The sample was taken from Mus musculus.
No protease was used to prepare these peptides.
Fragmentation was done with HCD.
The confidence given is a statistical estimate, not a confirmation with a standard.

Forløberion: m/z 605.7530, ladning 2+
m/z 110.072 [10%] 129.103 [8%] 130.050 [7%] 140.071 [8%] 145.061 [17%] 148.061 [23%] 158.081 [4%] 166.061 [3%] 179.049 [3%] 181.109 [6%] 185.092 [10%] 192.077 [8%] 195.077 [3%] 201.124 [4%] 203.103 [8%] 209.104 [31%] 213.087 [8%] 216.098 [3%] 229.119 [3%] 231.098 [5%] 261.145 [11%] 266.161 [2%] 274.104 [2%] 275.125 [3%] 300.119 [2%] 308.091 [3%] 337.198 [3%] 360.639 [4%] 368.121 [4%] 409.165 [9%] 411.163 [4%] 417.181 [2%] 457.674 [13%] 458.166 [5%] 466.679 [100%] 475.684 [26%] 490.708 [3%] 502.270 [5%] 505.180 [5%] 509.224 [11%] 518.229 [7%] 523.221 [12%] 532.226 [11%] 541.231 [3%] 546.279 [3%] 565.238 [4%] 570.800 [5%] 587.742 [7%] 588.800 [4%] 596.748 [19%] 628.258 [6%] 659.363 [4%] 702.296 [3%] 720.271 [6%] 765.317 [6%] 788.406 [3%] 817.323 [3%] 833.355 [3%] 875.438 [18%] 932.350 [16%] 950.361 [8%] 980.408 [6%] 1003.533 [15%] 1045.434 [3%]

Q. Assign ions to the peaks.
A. immonium H 110.072; y1-H2O 130.050; y1 148.061; int DL-CO 201.124; a2 203.103; b2-H2O 213.087; int SQ 216.098; int DL 229.119; b2 231.098; y2 261.145; int HH 275.125; b3-H2O 300.119; int HDD 368.121; b7-H2O^2 409.165; b8-H2O^2 466.679; b8^2 475.684; y8^2 490.708; int HHDD 505.180; b9-H2O^2 523.221; b9^2 532.226; y9^2 541.231; b5-H2O 565.238; prec-H2O^2 596.748; y5 628.258; b6-H2O 702.296; y6 765.317; b7-H2O 817.323; b8-H2O 932.350; b8 950.361; y8 980.408; b9-H2O 1045.434

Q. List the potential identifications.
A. ETSQHHDDLE
Conf.: 99%
Probable second peptide in the scan: AHKSEIAHRY (2+, m/z 606.32): b2 209.104; b3 337.198; y4 546.279; y5 659.363; y6 788.406; y7 875.438; y8 1003.533